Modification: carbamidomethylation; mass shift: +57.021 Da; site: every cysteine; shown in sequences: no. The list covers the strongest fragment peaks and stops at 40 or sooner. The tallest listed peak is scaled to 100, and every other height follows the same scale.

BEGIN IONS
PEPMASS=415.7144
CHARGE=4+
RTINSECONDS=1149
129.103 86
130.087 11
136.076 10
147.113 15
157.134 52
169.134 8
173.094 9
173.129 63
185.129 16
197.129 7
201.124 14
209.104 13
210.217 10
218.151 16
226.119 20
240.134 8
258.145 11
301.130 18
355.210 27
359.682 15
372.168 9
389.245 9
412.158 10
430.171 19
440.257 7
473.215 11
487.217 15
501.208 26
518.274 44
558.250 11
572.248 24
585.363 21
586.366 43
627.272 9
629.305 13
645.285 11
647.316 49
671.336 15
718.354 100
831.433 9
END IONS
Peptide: ALKEDGGASLAEYHAK
Probability: 0.99
PTMs: none
Molecular formula: C72H114N20O25
Calculated monoisotopic mass: 1658.8264 Da
Explained intensity: 67%
Backbone bonds with an ion: 9 of 15
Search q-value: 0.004
Protein: Apolipoprotein A-I (APOA1, A0A452S0P0)
Residues: 203-218
Peak annotations: y6 at 718.354, y1-H2O at 129.103, a2 at 157.134, y5 at 647.316, y4 at 518.274, y3 at 355.210, int. AEYH at 501.208, int. EYH at 430.171, int. YH at 301.130, y2 at 218.151, b2 at 185.129, b7 at 671.336, y6++ at 359.682, y1 at 147.113, y2-NH3 at 201.124, y5-H2O at 629.305, int. HA at 209.104, int. KE at 258.145, y1-NH3 at 130.087, Y immonium at 136.076, y7 at 831.433, int. YHA at 372.168, int. KE-H2O at 240.134

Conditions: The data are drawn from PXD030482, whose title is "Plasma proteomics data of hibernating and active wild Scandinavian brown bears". The material is from Ursus arctos arctos. Sample details: material: blood plasma (EDTA); extract: 50K MWCO filter permeate. Enzyme used for proteolysis: trypsin. Precursors were fragmented using HCD; instrument: Q Exactive HF.